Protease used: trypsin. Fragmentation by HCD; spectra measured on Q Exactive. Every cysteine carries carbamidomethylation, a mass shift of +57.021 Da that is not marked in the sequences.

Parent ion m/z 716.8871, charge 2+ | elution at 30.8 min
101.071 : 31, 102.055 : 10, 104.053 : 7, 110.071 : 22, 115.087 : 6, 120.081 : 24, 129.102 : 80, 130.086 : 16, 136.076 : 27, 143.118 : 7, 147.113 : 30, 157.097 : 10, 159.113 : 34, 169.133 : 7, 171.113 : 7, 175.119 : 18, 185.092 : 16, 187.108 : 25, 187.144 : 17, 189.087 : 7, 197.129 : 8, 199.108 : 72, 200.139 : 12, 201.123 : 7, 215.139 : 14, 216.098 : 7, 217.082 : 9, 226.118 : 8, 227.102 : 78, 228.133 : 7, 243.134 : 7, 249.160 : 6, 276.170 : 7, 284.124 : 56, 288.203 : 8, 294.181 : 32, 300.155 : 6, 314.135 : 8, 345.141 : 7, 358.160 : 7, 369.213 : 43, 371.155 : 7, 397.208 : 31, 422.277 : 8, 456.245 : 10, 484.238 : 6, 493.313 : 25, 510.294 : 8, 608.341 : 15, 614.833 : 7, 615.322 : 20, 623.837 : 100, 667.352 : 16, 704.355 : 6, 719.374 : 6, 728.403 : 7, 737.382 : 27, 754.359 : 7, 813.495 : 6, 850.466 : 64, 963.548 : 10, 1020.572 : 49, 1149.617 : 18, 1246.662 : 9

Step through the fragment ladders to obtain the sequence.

From precursor m/z 716.8871 and charge 2+, the neutral mass comes to 1431.760 Da.

Starting from water plus a proton (19.018), the y series reads from the C-terminus:
y1 147.113: +128.095 = K
y2 294.181: +147.068 = F
y3 422.277: +128.096 = K
y4 493.313: +71.036 = A
y5 608.341: +115.028 = D
y6 737.382: +129.041 = E
y7 850.466: +113.084 = L/I
y8 963.548: +113.082 = L/I
y9 1020.572: +57.024 = G
y10 1149.617: +129.045 = E
y11 1246.662: +97.045 = P
The last y ion falls 186.10 short of MH+, which corresponds to a gap, perhaps S + V

Putting the steps together: [186.10]PEGLLEDAKFK. This is not a full sequence. Mass does not tell L from I, so L stands for either.

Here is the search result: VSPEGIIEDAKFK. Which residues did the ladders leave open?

186.10 Da is VS, whose residues add up to 186.100.
Whole peptide: calculated 1431.761 Da, measured 1431.760.

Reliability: confident
Marked peaks:
| m/z | ion |
|---|---|
| 623.84 | y11++ |
| 129.10 | y1-H2O |
| 227.10 | PE internal |
| 199.11 | PE-CO internal |
| 850.47 | y7 |
| 284.12 | PEG internal |
| 1020.57 | y9 |
| 159.11 | a2 |
| 294.18 | y2 |
| 397.21 | PEGI internal |
| 147.11 | y1 |
| 737.38 | y6 |
| 187.11 | b2 |
| 493.31 | y4 |
| 120.08 | immonium F |
| 615.32 | y11-NH3++ |
| 1149.62 | y10 |
| 667.35 | y12++ |
| 185.09 | SP internal |
| 130.09 | y1-NH3 |
| 608.34 | y5 |
| 215.14 | IE-CO internal |
| 200.14 | AK internal |
| 102.06 | immonium E |
| 963.55 | y8 |
| 157.10 | SP-CO internal |
| 1246.66 | y11 |
| 314.14 | SPE internal |
| 510.29 | PEGII internal |
| 422.28 | y3 |
| 358.16 | IED internal |
| 614.83 | y11-H2O++ |
| 276.17 | y2-H2O |
| 243.13 | IE internal |
| 171.11 | GI internal |
| 143.12 | GI-CO internal |
| 371.16 | SPEG internal |
| 300.16 | EGI internal |
| 719.37 | y6-H2O |